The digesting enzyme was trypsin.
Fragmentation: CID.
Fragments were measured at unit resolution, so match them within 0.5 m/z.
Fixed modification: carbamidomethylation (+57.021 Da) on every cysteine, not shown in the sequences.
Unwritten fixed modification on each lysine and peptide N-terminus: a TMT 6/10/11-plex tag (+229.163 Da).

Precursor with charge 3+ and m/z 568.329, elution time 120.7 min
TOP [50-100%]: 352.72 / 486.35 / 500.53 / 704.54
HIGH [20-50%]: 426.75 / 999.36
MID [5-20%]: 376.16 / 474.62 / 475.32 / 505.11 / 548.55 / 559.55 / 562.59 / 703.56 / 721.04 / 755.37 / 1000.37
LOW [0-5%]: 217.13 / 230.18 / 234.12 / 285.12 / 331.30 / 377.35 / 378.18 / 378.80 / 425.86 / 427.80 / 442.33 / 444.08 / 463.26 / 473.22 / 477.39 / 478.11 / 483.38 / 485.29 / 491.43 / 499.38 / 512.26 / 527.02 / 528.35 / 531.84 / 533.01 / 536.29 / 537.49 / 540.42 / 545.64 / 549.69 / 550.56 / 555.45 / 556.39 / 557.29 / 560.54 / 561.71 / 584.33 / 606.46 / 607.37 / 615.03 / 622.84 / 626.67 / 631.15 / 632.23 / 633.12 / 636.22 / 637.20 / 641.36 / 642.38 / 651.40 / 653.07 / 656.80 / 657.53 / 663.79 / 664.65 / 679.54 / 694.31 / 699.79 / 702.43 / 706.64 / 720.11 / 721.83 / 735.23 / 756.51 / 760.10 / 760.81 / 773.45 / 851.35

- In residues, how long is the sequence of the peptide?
  11 residues in total.

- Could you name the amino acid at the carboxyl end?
  K (lysine).

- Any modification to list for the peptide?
  No reportable modification.

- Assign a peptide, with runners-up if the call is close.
  QGIINPFPACK
Confidence: almost certain

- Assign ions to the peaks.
  352.72	y4²⁺
376.16	y1
377.35	y1 M+1
500.53	b7²⁺
531.84	y7²⁺
536.29	y2
584.33	b9²⁺
607.37	y3
641.36	b4
642.38	b4 M+1
704.54	y4
755.37	b5
756.51	b5 M+1
999.36	b7
1000.37	b7 M+1

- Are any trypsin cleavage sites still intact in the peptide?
  None were missed.